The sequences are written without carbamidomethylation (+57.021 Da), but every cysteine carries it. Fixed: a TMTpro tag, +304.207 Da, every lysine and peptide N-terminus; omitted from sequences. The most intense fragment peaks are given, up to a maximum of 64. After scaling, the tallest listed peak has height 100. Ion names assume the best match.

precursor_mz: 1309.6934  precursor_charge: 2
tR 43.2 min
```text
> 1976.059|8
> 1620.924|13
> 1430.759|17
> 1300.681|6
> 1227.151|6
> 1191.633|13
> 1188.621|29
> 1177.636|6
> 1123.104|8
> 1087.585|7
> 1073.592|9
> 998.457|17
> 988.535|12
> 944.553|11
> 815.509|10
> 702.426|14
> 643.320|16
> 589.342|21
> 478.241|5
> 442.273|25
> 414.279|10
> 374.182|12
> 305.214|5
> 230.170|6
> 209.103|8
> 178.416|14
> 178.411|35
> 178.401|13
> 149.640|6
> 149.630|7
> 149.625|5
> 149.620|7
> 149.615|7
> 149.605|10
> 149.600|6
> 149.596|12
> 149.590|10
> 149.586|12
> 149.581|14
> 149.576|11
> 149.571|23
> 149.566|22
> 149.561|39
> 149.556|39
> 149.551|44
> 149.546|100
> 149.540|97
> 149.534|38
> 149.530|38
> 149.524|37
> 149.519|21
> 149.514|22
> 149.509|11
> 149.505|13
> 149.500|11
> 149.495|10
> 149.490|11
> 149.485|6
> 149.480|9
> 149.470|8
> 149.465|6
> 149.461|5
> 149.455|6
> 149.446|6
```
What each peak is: tag ion (305.21) | y_3 (374.18) | a_1 (414.28) | b_1 (442.27) | PTAHA internal (478.24) | b_2 (589.34) | y_6 (643.32) | b_3 (702.43) | b_4 (815.51) | b_5 (944.55) | b_11^2 (988.54) | y_9 (998.46) | b_6 (1073.59) | b_13^2 (1087.59) | b_14^2 (1123.10) | b_7 (1188.62) | b_15^2 (1191.63) | b_16^2 (1227.15) | parent-H2O^2 (1300.68) | y_10 (1430.76) | b_8 (1620.92) | b_11 (1976.06)
Top hit: HFLLEEDKPEEPTAHAF (99%)
Modifications: only the fixed ones | Elemental formula: C108[13C]14H182N24[15N]4O35 | Precursor error: +1.9 ppm | Matched intensity: 25% | Species: Homo sapiens | Observed mass: 2617.372 Da | Stretches of unproven order: P9-E11, P12-T13

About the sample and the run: Biological source: Homo sapiens. Conditions of this sample: strain: HCT116; material: cell lysate; extract: soluble fraction after 48-58 °C heat gradient; multiplexed treatments: water control, O-acetyl-ADP-ribose, ADP-ribose, nicotinamide, NAD, AMP (1 mM each). Protease used: trypsin. The spectra come from Orbitrap Fusion Lumos, and fragmentation was by HCD.